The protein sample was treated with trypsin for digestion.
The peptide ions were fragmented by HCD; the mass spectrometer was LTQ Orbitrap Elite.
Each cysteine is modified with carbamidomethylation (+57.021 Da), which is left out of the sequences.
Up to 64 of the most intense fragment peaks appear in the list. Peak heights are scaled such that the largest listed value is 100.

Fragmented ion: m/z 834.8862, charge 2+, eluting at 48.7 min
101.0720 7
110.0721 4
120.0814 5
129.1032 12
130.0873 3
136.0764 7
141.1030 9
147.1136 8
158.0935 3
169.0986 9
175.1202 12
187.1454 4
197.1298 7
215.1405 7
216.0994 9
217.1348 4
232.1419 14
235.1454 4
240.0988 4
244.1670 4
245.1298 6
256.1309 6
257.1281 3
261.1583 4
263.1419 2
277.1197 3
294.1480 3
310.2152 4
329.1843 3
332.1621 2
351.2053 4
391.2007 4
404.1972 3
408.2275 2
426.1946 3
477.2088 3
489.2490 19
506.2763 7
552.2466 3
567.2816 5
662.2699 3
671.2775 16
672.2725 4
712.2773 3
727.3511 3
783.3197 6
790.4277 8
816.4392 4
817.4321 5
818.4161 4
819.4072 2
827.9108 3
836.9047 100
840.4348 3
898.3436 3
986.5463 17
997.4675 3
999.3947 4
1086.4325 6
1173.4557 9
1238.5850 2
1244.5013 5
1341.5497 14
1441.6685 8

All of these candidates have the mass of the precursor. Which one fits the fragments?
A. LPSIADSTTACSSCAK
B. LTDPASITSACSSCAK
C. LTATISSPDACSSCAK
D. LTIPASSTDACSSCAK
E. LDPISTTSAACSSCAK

Option D, LTIPASSTDACSSCAK.

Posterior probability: 99%
Assigned peaks: 129.1032 (y1-H2O), 130.0873 (y1-NH3), 147.1136 (y1), 187.1454 (a2), 197.1298 (b2-H2O), 215.1405 (b2), 256.1309 (internal-PAS), 310.2152 (b3-H2O), 552.2466 (y5), 662.2699 (y13-H2O++), 671.2775 (y13++), 712.2773 (y6), 783.3197 (y7), 898.3436 (y8), 999.3947 (y9), 1086.4325 (y10), 1173.4557 (y11), 1244.5013 (y12), 1341.5497 (y13)